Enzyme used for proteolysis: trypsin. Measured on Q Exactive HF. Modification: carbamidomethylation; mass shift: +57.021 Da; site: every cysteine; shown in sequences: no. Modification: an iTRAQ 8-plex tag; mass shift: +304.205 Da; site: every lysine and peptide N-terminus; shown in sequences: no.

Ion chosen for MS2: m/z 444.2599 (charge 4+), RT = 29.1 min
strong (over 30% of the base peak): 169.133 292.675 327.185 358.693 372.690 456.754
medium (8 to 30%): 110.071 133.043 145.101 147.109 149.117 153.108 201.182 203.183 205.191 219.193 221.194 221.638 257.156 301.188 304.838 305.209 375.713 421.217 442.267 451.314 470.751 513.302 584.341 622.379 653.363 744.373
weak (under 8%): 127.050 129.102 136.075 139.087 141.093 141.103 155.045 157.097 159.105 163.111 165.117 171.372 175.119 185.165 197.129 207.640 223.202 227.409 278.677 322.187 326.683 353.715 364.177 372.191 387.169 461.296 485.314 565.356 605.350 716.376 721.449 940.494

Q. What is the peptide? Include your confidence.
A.
1. HAACPVLVGNK	0.99

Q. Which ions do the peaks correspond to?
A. {"imm. H": 110.07, "int(VG-CO)": 129.10, "imm. C(cam)": 133.04, "int(VG)": 157.10, "int(PV-CO)": 169.13, "int(PV)": 197.13, "b1(2+)": 221.64, "b2(2+)": 257.16, "b3(2+)": 292.68, "whole tag": 305.21, "b4(2+)": 372.69, "b5(2+)": 421.22, "b1": 442.27, "y1": 451.31, "b6(2+)": 470.75, "a2": 485.31, "b2": 513.30, "y2": 565.36, "b3": 584.34, "y3-NH3": 605.35, "y3": 622.38, "b10-H2O(2+)": 653.36, "a4": 716.38, "y4": 721.45, "b4": 744.37, "b6": 940.49}

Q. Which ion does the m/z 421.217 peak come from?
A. m/z 421.217 is b5(2+): the first 5 residues (HAACP), charge 2+.